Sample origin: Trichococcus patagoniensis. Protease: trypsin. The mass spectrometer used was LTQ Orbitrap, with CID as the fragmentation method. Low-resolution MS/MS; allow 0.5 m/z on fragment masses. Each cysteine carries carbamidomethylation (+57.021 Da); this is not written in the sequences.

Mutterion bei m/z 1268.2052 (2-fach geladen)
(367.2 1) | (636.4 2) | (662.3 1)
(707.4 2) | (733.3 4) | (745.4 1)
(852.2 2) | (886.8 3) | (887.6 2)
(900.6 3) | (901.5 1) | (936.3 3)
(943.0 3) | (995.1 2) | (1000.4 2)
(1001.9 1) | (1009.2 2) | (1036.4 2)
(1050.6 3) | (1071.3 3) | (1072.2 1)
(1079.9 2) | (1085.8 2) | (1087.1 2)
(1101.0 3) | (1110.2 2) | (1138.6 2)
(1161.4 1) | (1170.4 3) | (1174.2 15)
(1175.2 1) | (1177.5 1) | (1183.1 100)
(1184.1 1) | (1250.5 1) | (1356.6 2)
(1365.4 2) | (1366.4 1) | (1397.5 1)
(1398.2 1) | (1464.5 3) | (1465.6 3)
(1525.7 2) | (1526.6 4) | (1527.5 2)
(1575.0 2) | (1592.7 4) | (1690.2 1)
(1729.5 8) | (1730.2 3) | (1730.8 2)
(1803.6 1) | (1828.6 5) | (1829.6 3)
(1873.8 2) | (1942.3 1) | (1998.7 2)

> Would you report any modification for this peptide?
None.

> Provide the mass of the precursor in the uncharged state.
Result 2534.396 Da; calc: (m/z − 1.00728) × 2.

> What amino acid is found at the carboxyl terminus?
Lysine (K).

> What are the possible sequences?
1) AVPPATGIVHQVNIEYLASVVTEK	99%

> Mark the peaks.
y(12): 1365.4
y(13): 1464.5
y(14): 1592.7
y(15): 1729.5
y(16): 1828.6
y(19) 2+: 1050.6
y(20) 2+: 1085.8
y(22) 2+: 1183.1
b(10): 943.0
b(11): 1071.3
b(12): 1170.4
b(15): 1526.6
b(18): 1873.8
y(22)-H2O 2+: 1174.2
b(11) isotope: 1072.2
y(12) isotope: 1366.4
y(13) isotope: 1465.6
b(15) isotope: 1527.5
y(16) isotope: 1829.6

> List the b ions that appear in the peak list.
b10, b11, b12, b15 and b18.

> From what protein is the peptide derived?
Aconitate hydratase (C8U37_101223, A0A2T5IRD3), residues 172 to 195.

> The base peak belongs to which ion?
m/z 1183.1 is due to y(22) 2+, that is, the last 22 residues (PPATGIVHQVNIEYLASVVTEK), charge 2+.